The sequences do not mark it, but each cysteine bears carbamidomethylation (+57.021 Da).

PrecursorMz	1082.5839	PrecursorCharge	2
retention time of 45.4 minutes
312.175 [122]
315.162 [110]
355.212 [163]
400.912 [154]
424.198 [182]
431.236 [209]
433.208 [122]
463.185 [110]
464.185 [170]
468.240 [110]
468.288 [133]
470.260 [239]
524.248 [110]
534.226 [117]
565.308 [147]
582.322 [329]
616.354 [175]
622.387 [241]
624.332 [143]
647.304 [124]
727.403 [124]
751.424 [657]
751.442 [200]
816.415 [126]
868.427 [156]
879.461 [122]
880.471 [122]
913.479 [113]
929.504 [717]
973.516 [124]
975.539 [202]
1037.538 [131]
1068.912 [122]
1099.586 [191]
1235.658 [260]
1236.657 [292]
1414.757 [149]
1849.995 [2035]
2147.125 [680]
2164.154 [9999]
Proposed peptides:
1. TNVPGLYAIGDIAGAPWLAHK	90%
Calculated mass: 2163.1477 Da; Bond coverage: 7 of 20; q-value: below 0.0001; Source protein: Dihydrolipoyl dehydrogenase (CCNA_01805, A0A0H3C955); Protein's organism: Caulobacter vibrioides; Neutral mass: 2163.153 Da; Order not fixed by the main ion series: T1-V3, P4-L6, Y7-A8, G10-A15, P16-W17, A19-K21
Annotated peaks: 315.162: b_3 | 355.212: y_3 | 468.288: y_4 | 565.308: b_6-17 | 582.322: b_6 | 751.424: y_6 | 816.415: b_8 | 929.504: b_9 | 1235.658: y_12 | 1236.657: y_12 isotope | 1849.995: y_18 | 2164.154: p

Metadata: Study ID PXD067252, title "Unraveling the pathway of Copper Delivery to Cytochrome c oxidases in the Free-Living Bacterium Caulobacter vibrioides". Sampled organism(s): Caulobacter vibrioides NA1000. Recorded for this sample: strain: NA1000; material: whole cells. The peptides come from proteins digested with trypsin. Mass spectrometer used: timsTOF Pro.